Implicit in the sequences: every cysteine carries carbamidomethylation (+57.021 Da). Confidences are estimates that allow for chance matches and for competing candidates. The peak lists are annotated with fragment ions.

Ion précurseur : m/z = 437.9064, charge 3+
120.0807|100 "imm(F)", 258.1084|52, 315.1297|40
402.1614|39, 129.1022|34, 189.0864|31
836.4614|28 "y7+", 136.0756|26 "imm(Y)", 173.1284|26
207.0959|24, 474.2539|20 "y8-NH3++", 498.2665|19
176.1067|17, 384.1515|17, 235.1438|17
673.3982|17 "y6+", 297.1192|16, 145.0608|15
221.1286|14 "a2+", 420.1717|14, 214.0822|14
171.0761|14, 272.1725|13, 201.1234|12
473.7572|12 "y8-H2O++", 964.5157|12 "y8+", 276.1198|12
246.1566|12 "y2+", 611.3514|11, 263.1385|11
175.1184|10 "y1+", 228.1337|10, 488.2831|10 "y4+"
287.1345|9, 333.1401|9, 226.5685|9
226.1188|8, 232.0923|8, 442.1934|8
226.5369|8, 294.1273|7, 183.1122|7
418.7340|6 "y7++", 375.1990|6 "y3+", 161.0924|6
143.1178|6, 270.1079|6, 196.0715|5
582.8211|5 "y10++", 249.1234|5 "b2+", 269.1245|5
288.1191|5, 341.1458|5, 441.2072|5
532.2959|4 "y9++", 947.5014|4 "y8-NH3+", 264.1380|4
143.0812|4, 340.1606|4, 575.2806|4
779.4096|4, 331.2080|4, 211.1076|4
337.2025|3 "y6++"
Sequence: FTVQYGKIEAR (0.99)
Error: -0.7 ppm
Bonds covered: 9 of 10
Source protein: Beta-glucanase/beta-glucan synthetase (Ferpe_0438, H9UAN5)
Precursor neutral mass: 1310.697 Da

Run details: This sample is of Fervidobacterium pennivorans DSM 9078 origin. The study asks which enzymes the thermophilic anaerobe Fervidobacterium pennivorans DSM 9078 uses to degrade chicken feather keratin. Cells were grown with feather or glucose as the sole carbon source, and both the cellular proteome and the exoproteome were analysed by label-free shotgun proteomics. Proteins were cut into peptides with trypsin. Data were collected on Orbitrap Exploris 480.